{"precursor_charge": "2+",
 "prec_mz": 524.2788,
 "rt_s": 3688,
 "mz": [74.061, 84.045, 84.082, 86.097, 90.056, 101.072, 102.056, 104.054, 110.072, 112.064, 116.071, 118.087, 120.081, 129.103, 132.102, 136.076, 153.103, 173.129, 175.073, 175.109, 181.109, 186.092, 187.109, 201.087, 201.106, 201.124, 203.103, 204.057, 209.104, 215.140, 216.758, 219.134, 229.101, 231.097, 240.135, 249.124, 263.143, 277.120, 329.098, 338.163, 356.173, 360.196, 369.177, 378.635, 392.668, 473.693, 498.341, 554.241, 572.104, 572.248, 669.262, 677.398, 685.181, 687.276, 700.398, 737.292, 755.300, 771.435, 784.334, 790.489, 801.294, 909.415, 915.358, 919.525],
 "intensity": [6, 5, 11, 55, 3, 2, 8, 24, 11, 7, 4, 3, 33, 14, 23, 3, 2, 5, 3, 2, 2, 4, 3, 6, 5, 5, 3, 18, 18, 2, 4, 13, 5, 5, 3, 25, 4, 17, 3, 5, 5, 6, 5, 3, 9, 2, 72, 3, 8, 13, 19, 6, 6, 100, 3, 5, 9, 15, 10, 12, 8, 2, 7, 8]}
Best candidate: FEASDPRII
Conf.: very likely
Also possible: -
Chemical formula: C47H74N12O15
Backbone bonds with an ion: 4 of 8
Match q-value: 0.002
Neutral mass: 1046.543 Da
Order not fixed by the main ion series: F1-E2, S4-D5, P6-I8
Fragment ions:
- imm(E-H2O), 84.045
- imm(L/I), 86.097
- imm(E), 102.056
- imm(F), 120.081
- y1, 132.102
- a2, 249.124
- b2, 277.120
- y4, 498.341
- y6, 700.398
- y7, 771.435
Looks chimeric with: HAFSEDPML (2+, m/z 523.74): b2 209.104, y2 263.143, b3 356.173, y3 360.196, b5 572.248, b6 687.276

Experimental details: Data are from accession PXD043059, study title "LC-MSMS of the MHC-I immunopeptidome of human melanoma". The sample was sourced from Homo sapiens. Conditions of this sample: extract: MHC class I immunoprecipitated peptides. Protease: none. The mass spectrometer was orbitrap.